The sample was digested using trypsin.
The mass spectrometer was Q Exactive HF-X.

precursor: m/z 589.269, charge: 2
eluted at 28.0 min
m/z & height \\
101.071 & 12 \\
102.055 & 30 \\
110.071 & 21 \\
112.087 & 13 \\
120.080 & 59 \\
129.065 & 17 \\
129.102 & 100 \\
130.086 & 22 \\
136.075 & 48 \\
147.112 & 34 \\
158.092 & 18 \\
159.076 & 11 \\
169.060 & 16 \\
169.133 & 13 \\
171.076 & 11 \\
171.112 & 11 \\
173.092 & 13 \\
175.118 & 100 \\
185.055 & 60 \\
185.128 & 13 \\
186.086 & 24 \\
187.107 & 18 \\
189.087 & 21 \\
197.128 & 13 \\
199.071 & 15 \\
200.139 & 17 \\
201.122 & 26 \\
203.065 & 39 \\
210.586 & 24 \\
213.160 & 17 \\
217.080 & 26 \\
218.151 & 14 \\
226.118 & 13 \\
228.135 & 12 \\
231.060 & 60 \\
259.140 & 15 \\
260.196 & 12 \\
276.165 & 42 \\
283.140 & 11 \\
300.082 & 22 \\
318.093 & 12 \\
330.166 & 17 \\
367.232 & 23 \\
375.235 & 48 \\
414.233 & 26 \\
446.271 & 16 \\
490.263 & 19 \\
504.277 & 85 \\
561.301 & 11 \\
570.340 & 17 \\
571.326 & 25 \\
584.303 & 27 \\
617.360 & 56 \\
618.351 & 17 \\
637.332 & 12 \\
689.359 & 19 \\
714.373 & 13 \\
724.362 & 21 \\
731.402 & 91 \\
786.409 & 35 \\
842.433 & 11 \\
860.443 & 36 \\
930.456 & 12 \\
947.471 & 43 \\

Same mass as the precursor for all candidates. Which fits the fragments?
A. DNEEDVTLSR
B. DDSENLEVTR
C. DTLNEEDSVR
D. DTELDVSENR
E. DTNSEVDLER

Option: B; peptide: DDSENLEVTR. The b and y ion matches total 2 for A, 10 for B, 3 for C, 2 for D and 2 for E.

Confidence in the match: 99%
Assigned peaks:
- 175.118: y1
- 276.165: y2
- 375.235: y3
- 504.277: y4
- 617.360: y5
- 731.402: y6
- 860.443: y7
- 947.471: y8
- 231.060: b2
- 318.093: b3
- 158.092: y1-NH3
- 259.140: y2-NH3
- 714.373: y6-NH3
- 842.433: y7-H2O
- 930.456: y8-NH3
- 300.082: b3-H2O
- 203.065: a2
- 189.087: int(SE-CO)
- 199.071: int(SE-H2O)
- 200.139: int(NL-CO)
- 201.122: int(VT)
- 217.080: int(SE)
- 228.135: int(NL)
- 330.166: int(EVT)
- 102.055: immonium E
- 112.087: immonium R-NH3